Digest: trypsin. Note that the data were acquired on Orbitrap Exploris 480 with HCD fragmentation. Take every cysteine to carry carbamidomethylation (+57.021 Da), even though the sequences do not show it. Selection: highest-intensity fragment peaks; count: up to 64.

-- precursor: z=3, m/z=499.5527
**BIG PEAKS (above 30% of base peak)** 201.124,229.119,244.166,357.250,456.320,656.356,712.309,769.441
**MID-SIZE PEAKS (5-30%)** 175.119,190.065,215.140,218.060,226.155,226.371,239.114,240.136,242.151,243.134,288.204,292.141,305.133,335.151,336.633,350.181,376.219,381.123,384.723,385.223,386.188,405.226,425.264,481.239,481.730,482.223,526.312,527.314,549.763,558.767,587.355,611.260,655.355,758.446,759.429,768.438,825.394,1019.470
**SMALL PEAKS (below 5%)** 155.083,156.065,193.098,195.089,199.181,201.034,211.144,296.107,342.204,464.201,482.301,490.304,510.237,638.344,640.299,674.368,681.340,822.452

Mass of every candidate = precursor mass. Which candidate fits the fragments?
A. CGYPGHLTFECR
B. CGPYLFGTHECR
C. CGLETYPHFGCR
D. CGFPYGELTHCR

The peptide is CGYPGHLTFECR (A).

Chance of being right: 98%
Identified fragments: 175.119 -> y(1) | 190.065 -> a(2) | 218.060 -> b(2) | 292.141 -> internal-PGH | 335.151 -> y(2) | 336.633 -> b(6)++ | 381.123 -> b(3) | 405.226 -> internal-PGHL | 481.730 -> y(7)++ | 510.237 -> y(8)++ | 549.763 -> y(9)-H2O++ | 558.767 -> y(9)++ | 611.260 -> y(4) | 640.299 -> y(10)++ | 712.309 -> y(5) | 825.394 -> y(6) | 1019.470 -> y(8)
Another precursor seems to contribute: DILETHLR, 2+, precursor 498.78. Ions: 229.119 -> b(2) | 288.204 -> y(2) | 342.204 -> b(3) | 425.264 -> y(3) | 526.312 -> y(4) | 655.355 -> y(5) | 768.438 -> y(6)